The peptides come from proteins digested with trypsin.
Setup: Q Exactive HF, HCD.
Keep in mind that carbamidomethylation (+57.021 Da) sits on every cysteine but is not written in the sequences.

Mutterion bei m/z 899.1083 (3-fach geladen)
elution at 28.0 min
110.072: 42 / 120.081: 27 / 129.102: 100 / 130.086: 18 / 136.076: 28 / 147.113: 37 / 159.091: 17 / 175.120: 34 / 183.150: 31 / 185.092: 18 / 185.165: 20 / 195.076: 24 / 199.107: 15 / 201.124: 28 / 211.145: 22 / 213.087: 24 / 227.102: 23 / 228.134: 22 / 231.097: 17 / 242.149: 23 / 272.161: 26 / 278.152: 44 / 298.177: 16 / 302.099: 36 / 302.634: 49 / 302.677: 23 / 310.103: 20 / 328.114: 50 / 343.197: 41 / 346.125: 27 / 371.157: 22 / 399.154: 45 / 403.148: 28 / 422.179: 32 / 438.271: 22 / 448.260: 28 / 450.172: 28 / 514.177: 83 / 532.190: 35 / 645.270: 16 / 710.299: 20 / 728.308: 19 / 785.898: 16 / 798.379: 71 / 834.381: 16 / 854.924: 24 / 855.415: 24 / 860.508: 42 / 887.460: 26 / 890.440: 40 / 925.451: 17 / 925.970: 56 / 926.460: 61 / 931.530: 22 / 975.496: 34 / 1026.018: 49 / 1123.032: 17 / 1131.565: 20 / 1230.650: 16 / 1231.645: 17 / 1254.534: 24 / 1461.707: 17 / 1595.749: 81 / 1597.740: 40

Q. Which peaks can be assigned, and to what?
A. 147.113 -> y_1 | 278.152 -> y_2 | 448.260 -> y_4 | 1595.749 -> y_14 | 798.379 -> y_14^2 | 854.924 -> y_15^2 | 890.440 -> y_16^2 | 925.970 -> y_17^2 | 975.496 -> y_18^2 | 1026.018 -> y_19^2 | 231.097 -> b_2 | 346.125 -> b_3 | 532.190 -> b_5 | 645.270 -> b_6 | 129.102 -> y_1-18 | 130.086 -> y_1-17 | 1131.565 -> y_21-17^2 | 213.087 -> b_2-18 | 328.114 -> b_3-18 | 399.154 -> b_4-18 | 514.177 -> b_5-18 | 728.308 -> b_7-18 | 183.150 -> internal LP-28 | 201.124 -> internal TV | 211.145 -> internal LP | 242.149 -> internal VAA | 272.161 -> internal TVA | 302.099 -> internal DAD | 343.197 -> internal TVAA | 403.148 -> internal TDAD | 120.081 -> immonium F

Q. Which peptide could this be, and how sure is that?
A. ETDADITVAALPMDEERATAFGLMK
Certainty: very strong, 99%